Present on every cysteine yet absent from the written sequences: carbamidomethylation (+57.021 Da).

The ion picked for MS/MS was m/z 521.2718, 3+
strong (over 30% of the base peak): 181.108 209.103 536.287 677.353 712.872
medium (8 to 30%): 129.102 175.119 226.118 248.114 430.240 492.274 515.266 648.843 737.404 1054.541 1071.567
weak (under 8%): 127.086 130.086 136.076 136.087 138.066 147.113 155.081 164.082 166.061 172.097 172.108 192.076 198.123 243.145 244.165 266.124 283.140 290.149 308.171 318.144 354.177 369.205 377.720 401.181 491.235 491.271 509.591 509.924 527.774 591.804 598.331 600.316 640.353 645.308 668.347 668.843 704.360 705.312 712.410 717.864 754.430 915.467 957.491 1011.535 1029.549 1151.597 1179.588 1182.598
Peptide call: HAGPQPGYPARPSAR
Match confidence: confident
PTMs: none
Calculated mass: 1560.7910 Da
Share of listed intensity explained: 83%
Source protein: EMILIN-2 (EMILIN2, Q9BXX0)
Precursor neutral mass: 1560.794 Da
Stretches of unproven order: P6-G7, P9-R11, P12-A14
Labelled peaks:
* 127.09 = int(GP-CO)
* 136.08 = immonium Y
* 155.08 = int(GP)
* 175.12 = y1
* 181.11 = a2
* 198.12 = int(PQ-CO)
* 209.10 = b2
* 226.12 = int(PQ)
* 248.11 = b3-H2O
* 266.12 = b3
* 283.14 = int(GPQ)
* 318.14 = int(PGY)
* 354.18 = int(AGPQ)
* 369.21 = y7-NH3++
* 377.72 = y7++
* 430.24 = y4
* 491.24 = b5
* 515.27 = p-H2O+++
* 527.77 = y10-NH3++
* 536.29 = y10++
* 591.80 = y11-NH3++
* 600.32 = y11++
* 640.35 = y6-NH3
* 645.31 = b7
* 648.84 = y12++
* 668.35 = y13-H2O++
* 668.84 = y13-NH3++
* 677.35 = y13++
* 704.36 = y14-NH3++
* 712.87 = y14++
* 737.40 = y7-NH3
* 754.43 = y7
* 957.49 = y9-NH3
* 1054.54 = y10-NH3
* 1071.57 = y10
* 1182.60 = y11-NH3

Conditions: Taxonomy: Homo sapiens. The sample: clinical group: histologically normal; time: fetal; material: liver; extract: basic reversed-phase peptide fractionation; method: basic reversed-phase fractionation, LTQ Orbitrap Elite; fraction: 06. The fragments were produced by HCD.